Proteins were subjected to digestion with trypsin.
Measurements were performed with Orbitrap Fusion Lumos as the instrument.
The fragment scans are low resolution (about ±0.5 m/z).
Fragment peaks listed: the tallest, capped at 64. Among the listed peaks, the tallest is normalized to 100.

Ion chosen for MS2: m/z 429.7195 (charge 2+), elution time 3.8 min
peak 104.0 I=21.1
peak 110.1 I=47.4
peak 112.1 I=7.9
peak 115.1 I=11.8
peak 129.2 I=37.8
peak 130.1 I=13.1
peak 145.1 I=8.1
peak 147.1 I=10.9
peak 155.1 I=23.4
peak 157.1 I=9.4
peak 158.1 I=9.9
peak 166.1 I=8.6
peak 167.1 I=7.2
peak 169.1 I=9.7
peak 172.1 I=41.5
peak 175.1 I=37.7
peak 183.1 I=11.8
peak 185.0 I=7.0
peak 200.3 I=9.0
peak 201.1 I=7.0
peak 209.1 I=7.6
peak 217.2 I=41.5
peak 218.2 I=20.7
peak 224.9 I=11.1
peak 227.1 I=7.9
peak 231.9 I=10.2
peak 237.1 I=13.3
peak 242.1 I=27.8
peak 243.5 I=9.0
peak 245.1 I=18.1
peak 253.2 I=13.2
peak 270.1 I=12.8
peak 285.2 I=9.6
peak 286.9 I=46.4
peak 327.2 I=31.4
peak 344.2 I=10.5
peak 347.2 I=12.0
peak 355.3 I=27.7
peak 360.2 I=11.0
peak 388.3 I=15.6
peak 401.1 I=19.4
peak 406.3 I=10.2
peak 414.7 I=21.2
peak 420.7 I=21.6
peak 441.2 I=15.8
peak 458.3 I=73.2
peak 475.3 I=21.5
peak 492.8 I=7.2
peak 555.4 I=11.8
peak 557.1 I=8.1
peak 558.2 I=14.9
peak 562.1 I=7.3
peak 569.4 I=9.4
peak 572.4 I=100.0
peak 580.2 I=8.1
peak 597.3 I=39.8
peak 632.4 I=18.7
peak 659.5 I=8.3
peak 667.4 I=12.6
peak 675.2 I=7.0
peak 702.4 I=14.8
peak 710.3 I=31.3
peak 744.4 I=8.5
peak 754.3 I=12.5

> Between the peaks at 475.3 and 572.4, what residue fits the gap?
gap=97.1; residue=proline (P); residue mass=97.1

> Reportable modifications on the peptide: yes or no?
Negative.

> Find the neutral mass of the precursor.
Take the m/z, subtract 1.00728, multiply what remains by 2, and you get 857.424 Da.

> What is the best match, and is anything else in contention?
NGDPSGLAK
Match probability: 99%
Runners-up: -

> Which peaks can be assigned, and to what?
129.2 is y1-H2O | 147.1 is y1 | 155.1 is b2-NH3 | 172.1 is b2 | 218.2 is y2 | 270.1 is b3-NH3 | 286.9 is y6++ | 388.3 is y4 | 420.7 is parent-H2O++ | 458.3 is y5-NH3 | 475.3 is y5 | 555.4 is y6-NH3 | 572.4 is y6 | 744.4 is y8

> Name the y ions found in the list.
y1, y2, y4, y5, y6 and y8.